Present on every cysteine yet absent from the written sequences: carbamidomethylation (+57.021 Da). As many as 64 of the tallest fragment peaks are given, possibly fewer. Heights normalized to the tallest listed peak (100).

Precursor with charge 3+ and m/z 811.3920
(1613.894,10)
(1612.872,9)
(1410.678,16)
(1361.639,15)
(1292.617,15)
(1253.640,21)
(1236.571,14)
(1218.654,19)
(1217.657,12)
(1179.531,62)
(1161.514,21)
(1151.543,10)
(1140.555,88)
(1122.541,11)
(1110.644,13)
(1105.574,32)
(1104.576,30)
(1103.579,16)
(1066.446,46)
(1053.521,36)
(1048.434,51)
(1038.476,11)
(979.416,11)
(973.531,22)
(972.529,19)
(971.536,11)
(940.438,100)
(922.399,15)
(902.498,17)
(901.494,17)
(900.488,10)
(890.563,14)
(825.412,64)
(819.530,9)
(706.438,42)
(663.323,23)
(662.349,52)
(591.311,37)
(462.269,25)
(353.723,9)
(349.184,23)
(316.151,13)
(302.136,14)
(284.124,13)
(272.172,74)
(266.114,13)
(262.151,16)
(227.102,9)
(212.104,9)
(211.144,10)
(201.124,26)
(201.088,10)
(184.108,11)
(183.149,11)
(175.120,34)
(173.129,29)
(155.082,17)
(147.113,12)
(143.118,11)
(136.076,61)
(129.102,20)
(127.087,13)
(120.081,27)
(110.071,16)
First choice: GPP[+15.9949]GPP[+15.9949]GASGDGSLLSLDYAELSSR
Confidence in the match: 0.60
Fragment annotation: 127.087 = a2, 136.076 = Y immonium, 155.082 = b2, 173.129 = int. SL-28, 175.120 = y1, 201.088 = int. AE, 201.124 = int. SL, 262.151 = y2, 316.151 = int. SLD, 349.184 = y3, 462.269 = y4, 591.311 = y5, 662.349 = y6, 825.412 = y7, 922.399 = b11, 940.438 = y8, 979.416 = b12, 1048.434 = b13-18, 1053.521 = y9, 1066.446 = b13, 1122.541 = y10-18, 1140.555 = y10, 1151.543 = a14, 1161.514 = b14-18, 1179.531 = b14, 1253.640 = y11, 1292.617 = b15, 1361.639 = b16-18

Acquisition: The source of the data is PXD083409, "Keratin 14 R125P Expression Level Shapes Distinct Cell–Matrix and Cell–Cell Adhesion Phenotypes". Taxon: Homo sapiens. Recorded for this sample: material: integrin adhesion complexes from keratinocytes; time: 72 h culture; extract: DTBP-crosslinked integrin adhesion complex isolation, in-gel trypsin digestion. Protein digestion was performed with trypsin. What were the spectra measured on? Q Exactive HF.